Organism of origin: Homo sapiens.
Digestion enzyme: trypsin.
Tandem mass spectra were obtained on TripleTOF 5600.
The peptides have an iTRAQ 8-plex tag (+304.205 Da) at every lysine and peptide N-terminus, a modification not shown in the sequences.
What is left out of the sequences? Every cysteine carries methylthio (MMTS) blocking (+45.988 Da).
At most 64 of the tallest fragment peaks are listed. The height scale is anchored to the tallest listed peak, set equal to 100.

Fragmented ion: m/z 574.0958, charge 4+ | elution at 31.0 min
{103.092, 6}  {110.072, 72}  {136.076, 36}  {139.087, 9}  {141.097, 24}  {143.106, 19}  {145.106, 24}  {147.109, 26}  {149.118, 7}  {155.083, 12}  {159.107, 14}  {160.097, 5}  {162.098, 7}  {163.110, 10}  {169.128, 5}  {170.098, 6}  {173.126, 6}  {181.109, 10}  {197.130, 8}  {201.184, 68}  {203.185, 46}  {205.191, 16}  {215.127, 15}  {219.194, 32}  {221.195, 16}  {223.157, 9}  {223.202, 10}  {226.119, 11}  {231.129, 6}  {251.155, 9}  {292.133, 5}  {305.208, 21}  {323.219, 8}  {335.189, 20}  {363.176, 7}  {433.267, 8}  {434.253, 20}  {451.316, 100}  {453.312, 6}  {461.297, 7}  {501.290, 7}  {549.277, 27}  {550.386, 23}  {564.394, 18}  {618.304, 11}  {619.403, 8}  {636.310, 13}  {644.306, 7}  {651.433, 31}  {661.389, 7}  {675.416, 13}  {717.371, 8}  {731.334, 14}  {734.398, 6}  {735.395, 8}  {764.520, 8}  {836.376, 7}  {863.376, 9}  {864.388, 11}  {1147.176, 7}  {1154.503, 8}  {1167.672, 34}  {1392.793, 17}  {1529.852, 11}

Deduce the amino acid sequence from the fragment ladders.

Neutral mass 2292.354 Da (precursor m/z 574.0958, 4+).

Reading the y ions from the C-terminus, with water plus a proton (19.018) as the start:
y1 451.316: +432.298 = K(+304.21)
y2 550.386: +99.070 = V
y3 651.433: +101.047 = T
y4 764.520: +113.087 = L/I
Taking the last y ion from MH+ leaves 1528.84 = an unresolved gap

Beginning at a proton (1.007), read the b ions from the N-terminus:
b1 434.253: +433.246 = E with the terminal +304.21
b2 549.277: +115.024 = D
b3 636.310: +87.033 = S
b4 735.395: +99.085 = V
b 1392.793: +657.398 = an unresolved gap
b 1529.852: +137.059 = H

From these steps alone: EDSV<gap 657.398>HLTVK. Each L may be isoleucine.

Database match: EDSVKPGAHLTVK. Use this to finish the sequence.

657.398 Da is K(+304.21)PGA, whose residues add up to 657.412.
The peptide's calculated mass is 2292.357 Da.

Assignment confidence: confident, 99%
Explained peaks:
451.32,y1
550.39,y2
651.43,y3
764.52,y4
434.25,b1
549.28,b2
636.31,b3
735.40,b4
1167.67,b5
661.39,b7^2
1392.79,b8
1529.85,b9
618.30,b3-H2O
717.37,b4-H2O
226.12,int. PGA
363.18,int. PGAH
619.40,int. SVK
110.07,imm(H)